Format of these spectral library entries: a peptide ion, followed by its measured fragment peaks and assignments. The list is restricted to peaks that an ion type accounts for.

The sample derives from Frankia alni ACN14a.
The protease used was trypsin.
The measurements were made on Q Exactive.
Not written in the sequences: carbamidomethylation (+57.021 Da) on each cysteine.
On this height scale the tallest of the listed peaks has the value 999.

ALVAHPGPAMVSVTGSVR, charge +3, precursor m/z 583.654
157.13 296 (a2),
159.11 171 (internal VS-CO),
175.12 231 (y1),
185.13 189 (b2),
187.11 115 (internal VS),
209.10 50 (internal AH),
257.16 58 (y2-NH3),
284.20 52 (b3),
308.17 101 (internal VAH),
361.22 50 (y3),
407.73 58 (b9 2+),
418.24 475 (y4),
454.21 63 (internal PGPAM),
464.30 92 (a5),
473.25 57 (b10 2+),
492.29 221 (b5),
502.27 61 (y5-NH3),
519.29 987 (y5),
566.30 50 (b12 2+),
618.36 351 (y6),
629.33 54 (y13 2+),
646.37 69 (b7),
687.38 72 (y7-H2O),
705.39 999 (y7),
782.92 51 (y16 2+),
804.46 216 (y8),
814.46 439 (b9),
917.50 108 (a10),
945.50 574 (b10),
1044.56 99 (b11),
1113.59 165 (b12-H2O),
1257.67 134 (y13)
Conf.: secure, 99%

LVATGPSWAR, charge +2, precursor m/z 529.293
86.10 536 (imm. L/I),
143.12 34 (internal VA-CO),
145.10 46 (internal AT-CO),
155.08 25 (internal GP),
171.11 42 (internal VA),
173.09 46 (internal AT),
175.12 121 (y1),
185.16 999 (a2),
213.16 476 (b2),
246.16 28 (y2),
284.20 76 (b3),
308.66 81 (y5 2+),
337.17 34 (y6 2+),
414.21 40 (y8-H2O 2+),
432.24 29 (y3),
519.26 47 (y4),
673.34 266 (y6),
774.39 279 (y7),
827.42 51 (y8-H2O),
828.40 45 (y8-NH3),
845.43 772 (y8),
944.51 45 (y9)
Conf.: secure, 99%